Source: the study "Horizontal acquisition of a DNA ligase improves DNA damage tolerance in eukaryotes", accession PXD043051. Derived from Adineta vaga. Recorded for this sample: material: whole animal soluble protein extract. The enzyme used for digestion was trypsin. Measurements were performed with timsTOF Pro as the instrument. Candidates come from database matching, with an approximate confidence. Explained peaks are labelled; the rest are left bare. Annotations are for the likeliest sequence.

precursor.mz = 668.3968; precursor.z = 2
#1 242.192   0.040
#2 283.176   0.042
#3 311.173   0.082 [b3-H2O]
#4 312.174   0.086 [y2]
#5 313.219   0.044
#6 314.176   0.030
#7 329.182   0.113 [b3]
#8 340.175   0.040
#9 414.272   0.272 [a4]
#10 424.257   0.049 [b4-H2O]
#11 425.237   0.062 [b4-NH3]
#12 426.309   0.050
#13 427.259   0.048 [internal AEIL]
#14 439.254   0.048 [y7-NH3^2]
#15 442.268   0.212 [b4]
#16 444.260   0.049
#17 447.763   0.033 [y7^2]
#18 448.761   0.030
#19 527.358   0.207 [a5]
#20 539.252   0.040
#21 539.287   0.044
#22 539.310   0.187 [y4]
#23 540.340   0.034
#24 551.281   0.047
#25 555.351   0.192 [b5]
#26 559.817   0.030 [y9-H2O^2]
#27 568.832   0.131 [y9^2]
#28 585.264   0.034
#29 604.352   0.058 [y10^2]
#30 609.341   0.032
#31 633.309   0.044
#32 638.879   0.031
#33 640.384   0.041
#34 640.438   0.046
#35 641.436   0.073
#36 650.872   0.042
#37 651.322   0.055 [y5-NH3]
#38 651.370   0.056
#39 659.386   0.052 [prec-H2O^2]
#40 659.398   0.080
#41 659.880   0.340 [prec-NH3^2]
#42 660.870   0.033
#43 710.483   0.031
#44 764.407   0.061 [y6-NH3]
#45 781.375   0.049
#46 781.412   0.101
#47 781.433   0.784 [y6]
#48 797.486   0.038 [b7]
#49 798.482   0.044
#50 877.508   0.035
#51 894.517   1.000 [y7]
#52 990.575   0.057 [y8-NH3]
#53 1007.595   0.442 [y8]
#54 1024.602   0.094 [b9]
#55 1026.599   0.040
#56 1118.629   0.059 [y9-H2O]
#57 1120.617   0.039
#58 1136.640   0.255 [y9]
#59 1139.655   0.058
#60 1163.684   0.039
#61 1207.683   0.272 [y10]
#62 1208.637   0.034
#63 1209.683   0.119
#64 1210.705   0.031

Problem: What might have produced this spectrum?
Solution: KAEILLENLHR
Assignment confidence: secure

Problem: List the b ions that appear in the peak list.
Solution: b3, b4, b5, b7 and b9.

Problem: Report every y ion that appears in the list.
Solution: y2, y4, y6, y7, y8, y9 and y10.

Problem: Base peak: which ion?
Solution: The ion at m/z 894.517 is y7, corresponding to the last 7 residues (LLENLHR), charge 1+.

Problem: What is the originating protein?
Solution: Dynein light intermediate chain (OKA104_LOCUS27262, A0A819L3Y9, Adineta steineri), residues 335 to 345; the same sequence is also encoded elsewhere (other genes: 6).